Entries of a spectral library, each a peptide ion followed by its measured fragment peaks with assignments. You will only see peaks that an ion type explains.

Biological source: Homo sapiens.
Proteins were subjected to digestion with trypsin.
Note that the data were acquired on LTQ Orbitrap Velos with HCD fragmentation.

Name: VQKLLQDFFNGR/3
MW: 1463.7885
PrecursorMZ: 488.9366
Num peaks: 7
120.081 999 immonium F
175.118 323 y1
228.133 285 b2
346.183 366 y3
493.249 595 y4
640.318 564 y5
755.341 259 y6
Probability: 99%

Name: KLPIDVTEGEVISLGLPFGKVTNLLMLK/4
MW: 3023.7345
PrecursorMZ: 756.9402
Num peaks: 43
102.055 345 immonium E
120.081 215 immonium F
129.102 791 y1-H2O
130.086 124 y1-NH3
147.112 209 y1
173.128 318 int VT-CO
183.112 91 int VT-H2O
186.123 92 int GK
187.071 247 int EG
201.123 353 int VT
217.133 169 int PF-CO
227.174 75 int LL
231.096 104 int TE
242.185 245 b2
245.128 108 int PF
258.144 591 int SLG
260.196 287 y2
286.138 80 int GEV
302.147 70 int PFG
326.170 207 int PID
371.227 217 int ISLG
391.236 168 y3
425.238 180 int PIDV
430.242 138 int PFGK
504.320 92 y4
526.284 80 int PIDVT
567.345 169 b5
666.415 143 b6
680.901 710 y12 2+
765.953 454 y14 2+
822.495 158 y15 2+
832.491 217 y7
866.008 453 y16 2+
896.505 186 b8
922.551 188 y17 2+
931.560 255 y8
953.527 159 b9
1059.653 90 y9
1082.568 999 b10
1116.675 192 y10
1181.635 568 b11
1263.746 123 y11
1360.800 653 y12
Probability: 99%

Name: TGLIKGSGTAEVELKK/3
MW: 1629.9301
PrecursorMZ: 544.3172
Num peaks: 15
102.055 191 immonium E
129.102 999 y1-H2O
130.086 108 y1-NH3
131.081 73 a2
147.112 226 y1
159.076 100 b2
272.160 145 b3
275.207 80 y2
371.227 45 int ELK
388.290 65 y3
517.335 83 y4
616.400 82 y5
714.411 43 b8
745.440 98 y6
816.477 89 y7
Probability: 99%